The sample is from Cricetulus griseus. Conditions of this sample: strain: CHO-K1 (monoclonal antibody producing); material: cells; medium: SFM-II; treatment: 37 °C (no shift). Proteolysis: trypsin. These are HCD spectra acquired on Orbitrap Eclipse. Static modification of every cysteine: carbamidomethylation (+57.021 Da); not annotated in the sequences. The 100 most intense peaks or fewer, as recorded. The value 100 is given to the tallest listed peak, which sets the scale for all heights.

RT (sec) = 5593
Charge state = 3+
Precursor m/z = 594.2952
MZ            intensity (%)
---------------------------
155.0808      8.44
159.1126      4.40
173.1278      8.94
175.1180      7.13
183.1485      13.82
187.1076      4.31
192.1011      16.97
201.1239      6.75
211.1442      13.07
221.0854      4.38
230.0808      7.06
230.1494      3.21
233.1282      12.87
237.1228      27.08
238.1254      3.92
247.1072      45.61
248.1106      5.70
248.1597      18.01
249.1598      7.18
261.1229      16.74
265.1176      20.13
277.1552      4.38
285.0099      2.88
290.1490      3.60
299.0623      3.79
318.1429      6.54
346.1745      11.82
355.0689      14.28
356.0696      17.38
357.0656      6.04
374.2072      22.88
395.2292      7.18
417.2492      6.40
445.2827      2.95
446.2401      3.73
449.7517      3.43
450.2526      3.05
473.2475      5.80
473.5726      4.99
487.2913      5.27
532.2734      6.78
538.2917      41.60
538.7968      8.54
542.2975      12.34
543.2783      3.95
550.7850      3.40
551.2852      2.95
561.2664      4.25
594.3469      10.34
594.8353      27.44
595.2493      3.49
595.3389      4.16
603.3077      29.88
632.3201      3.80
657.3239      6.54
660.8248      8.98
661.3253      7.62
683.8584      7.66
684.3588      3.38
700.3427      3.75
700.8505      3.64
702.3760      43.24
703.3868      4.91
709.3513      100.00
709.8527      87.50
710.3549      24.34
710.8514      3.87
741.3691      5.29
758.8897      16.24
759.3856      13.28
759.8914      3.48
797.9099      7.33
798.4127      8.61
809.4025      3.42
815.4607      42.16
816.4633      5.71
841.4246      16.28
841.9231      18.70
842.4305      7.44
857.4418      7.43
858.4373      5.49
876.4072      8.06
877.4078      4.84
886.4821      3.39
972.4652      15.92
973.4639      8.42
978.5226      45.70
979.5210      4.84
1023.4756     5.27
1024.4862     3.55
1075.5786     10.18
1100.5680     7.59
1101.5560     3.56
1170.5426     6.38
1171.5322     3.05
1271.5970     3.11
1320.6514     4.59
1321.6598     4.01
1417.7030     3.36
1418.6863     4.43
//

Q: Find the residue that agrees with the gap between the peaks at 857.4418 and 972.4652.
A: Measured gap 115.0234 versus residue mass 115.0269: a match to aspartate (D).

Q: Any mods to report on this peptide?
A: The answer is no.

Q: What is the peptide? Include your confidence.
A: YTVPGYKDSLDFFTK
Certainty: 0.99
Alternatives: n/a

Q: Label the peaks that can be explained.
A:
230.1494: y2-H2O
237.1228: a2
238.1254: a2 M+1
247.1072: b2-H2O
248.1106: b2-H2O M+1
248.1597: y2
265.1176: b2
318.1429: PGY internal
346.1745: b3-H2O
395.2292: y3
446.2401: PGYK internal
542.2975: y4
550.7850: y9^2+
551.2852: y9^2+ M+1
561.2664: PGYKD internal
632.3201: y10^2+
657.3239: y5
660.8248: y11^2+
661.3253: y11^2+ M+1
700.3427: y12-H2O^2+
700.8505: y12-H2O^2+ M+1
709.3513: y12^2+
709.8527: y12^2+ M+1
710.3549: y12^2+ M+2
710.8514: y12^2+ M+3
758.8897: y13^2+
759.3856: y13^2+ M+1
759.8914: y13^2+ M+2
809.4025: y14^2+
857.4418: y7
858.4373: y7 M+1
972.4652: y8
973.4639: y8 M+1
1100.5680: y9
1320.6514: y11
1321.6598: y11 M+1
1417.7030: y12
Likely interfering peptide: LPYLVADLER/2 at m/z 594.83, with y1 175.1180, b2 211.1442, b3 374.2072, y3 417.2492, b4 487.2913, y4 532.2734, y5 603.3077, y6 702.3760, y7 815.4607, y8 978.5226, y9 1075.5786